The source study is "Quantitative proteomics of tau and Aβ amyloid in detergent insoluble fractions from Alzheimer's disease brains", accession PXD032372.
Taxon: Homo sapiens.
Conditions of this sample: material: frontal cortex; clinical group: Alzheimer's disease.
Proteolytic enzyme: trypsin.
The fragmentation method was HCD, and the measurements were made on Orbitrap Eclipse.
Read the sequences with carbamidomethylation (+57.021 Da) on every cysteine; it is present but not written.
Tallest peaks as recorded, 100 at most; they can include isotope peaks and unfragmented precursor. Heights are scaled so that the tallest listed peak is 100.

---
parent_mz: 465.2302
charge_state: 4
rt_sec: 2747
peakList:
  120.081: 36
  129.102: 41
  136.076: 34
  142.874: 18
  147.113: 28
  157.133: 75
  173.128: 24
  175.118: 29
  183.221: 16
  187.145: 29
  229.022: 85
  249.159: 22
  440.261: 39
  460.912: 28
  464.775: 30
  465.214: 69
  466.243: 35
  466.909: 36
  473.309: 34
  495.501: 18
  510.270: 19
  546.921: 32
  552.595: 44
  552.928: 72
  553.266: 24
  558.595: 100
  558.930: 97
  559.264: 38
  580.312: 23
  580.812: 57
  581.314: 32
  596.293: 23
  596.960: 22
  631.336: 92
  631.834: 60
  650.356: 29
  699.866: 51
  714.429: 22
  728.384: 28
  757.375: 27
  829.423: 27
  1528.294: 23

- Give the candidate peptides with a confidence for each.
  1) ALCDHTAARPDQLSFR - 0.99

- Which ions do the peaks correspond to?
  120.081 Imm-F
157.133 a2
175.118 y1
466.909 y12^3
558.595 y14^3
558.930 y14^3+i
559.264 y14^3+2i
580.812 y10^2
581.314 y10^2+i
596.293 y15^3
631.336 y11^2
631.834 y11^2+i
650.356 y5
699.866 y12^2
757.375 y13^2

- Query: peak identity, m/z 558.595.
  Peak m/z 558.595 -> y14^3: the last 14 residues (CDHTAARPDQLSFR), charge 3+.

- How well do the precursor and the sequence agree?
  Theoretical m/z 465.2311; mass error -1.9 ppm.

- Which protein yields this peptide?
  AP-4 complex accessory subunit RUSC1 (RUSC1, Q9BVN2), residues 851 to 866.